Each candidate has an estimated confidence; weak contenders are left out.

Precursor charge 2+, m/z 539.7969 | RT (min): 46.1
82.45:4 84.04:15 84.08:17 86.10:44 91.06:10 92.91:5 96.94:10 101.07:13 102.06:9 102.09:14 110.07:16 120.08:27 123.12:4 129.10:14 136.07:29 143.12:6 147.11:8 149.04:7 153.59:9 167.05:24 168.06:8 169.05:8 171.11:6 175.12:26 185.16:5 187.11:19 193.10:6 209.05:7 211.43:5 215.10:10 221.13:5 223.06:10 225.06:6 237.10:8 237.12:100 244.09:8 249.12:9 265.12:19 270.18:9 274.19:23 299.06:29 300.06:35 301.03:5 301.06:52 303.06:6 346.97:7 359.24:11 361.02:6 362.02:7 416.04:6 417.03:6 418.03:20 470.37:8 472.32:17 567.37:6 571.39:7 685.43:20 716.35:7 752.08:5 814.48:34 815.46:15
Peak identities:
ion	m/z
y1+	175.12
y3+	359.24
y4+	472.32
y5+	571.39
y6+	685.43
y7+	814.48
b2+	265.12
a2+	237.12
immonium E-H2O	84.04
immonium L/I	86.10
immonium E	102.06
immonium Y	136.07
Proposed peptide: TYENVIAIR
Reliability: secure, 99%
Modifications: none
Formula: C48H79N13O15
Monoisotopic mass: 1077.5819 Da
Precursor mass error: -2.4 ppm
From protein: GMP synthase [glutamine-hydrolyzing] (guaA, A0A0K2GB03)
Location: 458-466
Neutral mass: 1077.579 Da

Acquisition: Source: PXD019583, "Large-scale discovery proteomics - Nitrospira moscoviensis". The sample was prepared from Nitrospira moscoviensis. Conditions of this sample: run type: fraction series; strain: M-1; genome: NZ_CP011801.1; material: cells; medium: NOB mineral salts medium with nitrite; setting: membrane bioreactor, steady state; extract: soluble protein fraction, high pH reversed-phase fractionated; fraction: high pH fraction 8. Proteolytic enzyme: trypsin. MS/MS acquired on Q Exactive.